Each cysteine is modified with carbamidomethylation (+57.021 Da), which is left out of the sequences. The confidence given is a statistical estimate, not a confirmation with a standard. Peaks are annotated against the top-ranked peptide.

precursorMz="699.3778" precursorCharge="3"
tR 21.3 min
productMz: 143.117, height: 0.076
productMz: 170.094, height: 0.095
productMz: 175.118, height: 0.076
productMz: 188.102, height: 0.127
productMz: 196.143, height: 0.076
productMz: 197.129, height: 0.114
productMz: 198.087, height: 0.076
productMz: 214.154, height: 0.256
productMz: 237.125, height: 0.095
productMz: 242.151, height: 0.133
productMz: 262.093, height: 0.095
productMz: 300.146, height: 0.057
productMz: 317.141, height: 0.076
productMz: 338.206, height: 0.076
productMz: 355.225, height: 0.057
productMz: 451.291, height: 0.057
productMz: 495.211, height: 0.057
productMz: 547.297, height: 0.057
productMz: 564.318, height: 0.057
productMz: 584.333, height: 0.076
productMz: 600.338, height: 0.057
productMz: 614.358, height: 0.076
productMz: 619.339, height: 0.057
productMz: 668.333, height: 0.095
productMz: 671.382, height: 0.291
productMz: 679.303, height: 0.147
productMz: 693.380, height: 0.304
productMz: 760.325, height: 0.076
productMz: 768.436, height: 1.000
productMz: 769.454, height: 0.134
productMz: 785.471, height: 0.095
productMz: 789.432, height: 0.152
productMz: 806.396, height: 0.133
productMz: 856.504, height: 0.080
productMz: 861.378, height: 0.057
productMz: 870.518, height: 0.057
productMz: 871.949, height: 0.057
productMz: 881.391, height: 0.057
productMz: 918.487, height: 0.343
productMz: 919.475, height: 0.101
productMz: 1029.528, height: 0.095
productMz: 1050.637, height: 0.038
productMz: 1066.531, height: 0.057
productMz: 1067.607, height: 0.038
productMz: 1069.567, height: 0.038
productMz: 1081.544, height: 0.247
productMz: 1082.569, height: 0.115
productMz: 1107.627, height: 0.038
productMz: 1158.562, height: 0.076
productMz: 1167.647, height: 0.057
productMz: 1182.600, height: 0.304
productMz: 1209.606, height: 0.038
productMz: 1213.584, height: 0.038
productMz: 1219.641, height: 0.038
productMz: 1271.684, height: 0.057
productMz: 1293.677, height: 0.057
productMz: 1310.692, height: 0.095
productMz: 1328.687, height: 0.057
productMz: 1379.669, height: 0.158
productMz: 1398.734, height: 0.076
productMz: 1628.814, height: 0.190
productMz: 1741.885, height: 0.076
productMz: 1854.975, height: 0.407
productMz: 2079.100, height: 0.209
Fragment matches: y(7) at 768.436, y(16) at 1854.975, precursor-18^3 at 693.380, y(6) at 671.382, a(2) at 214.154, y(14) at 1628.814, y(14)-17^2 at 806.396, b(2) at 242.151, y(16)-17^2 at 919.475, y(9) at 1029.528, b(11)-18 at 1310.692, y(10) at 1158.562, y(1) at 175.118, b(3)-17 at 338.206, y(15) at 1741.885, b(4)-17 at 451.291, b(11) at 1328.687, b(9) at 1067.607
Best candidate: QILIDNKLECTPPLTNAR, probability 0.90
Modified residues: only the fixed ones; Chemical formula: C90H154N26O29S; Mass error: +1.0 ppm; Matched intensity: 45%; Bond coverage: 8 of 17; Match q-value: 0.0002; Precursor neutral mass: 2095.112 Da

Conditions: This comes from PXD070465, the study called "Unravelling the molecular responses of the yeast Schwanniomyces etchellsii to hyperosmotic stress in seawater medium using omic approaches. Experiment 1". Experimental condition: organism: Schwanniomyces etchellsii; strain: CECT 11406; material: yeast cells. Protein cleavage by trypsin. Tandem mass spectra were obtained on TripleTOF 6600+.